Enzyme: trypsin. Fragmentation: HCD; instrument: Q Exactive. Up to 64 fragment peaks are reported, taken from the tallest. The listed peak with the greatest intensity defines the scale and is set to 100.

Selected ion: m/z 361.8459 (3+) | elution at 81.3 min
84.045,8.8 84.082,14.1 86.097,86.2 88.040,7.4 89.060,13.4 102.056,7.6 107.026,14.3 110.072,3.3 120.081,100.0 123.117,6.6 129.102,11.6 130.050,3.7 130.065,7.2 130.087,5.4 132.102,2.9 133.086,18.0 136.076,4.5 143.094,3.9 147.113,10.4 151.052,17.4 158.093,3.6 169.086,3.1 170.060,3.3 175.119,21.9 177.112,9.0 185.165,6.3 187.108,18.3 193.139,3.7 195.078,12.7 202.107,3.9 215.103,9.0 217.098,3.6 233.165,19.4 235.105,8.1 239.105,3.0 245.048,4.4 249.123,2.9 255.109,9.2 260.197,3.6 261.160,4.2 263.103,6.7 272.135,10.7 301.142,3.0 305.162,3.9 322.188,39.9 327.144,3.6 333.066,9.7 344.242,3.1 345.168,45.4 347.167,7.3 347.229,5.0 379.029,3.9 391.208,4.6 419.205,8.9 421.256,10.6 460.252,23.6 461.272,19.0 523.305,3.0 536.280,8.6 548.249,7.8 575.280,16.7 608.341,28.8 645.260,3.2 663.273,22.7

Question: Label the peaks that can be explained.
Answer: y1 +R = 175.119, y2 +F = 322.188, y3 +V = 421.256, y4 +D = 536.280, b2 +DR = 272.135, b3 +F = 419.205, b4 +E = 548.249, b5 +D = 663.273, y1-NH3 = 158.093, y2-NH3 = 305.162, b2-NH3 = 255.109, b5-H2O = 645.260, a1 = 88.040, a3 = 391.208, E-H2O immonium = 84.045, E immonium = 102.056, F immonium = 120.081

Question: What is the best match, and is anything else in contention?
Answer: DRFEDVFR
Estimated confidence: 99%

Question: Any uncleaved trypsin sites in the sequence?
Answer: Cleavage was missed after R2, for a total of 1.

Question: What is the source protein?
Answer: Protein SEY1 (SEY1, Q99287), residues 562 to 569.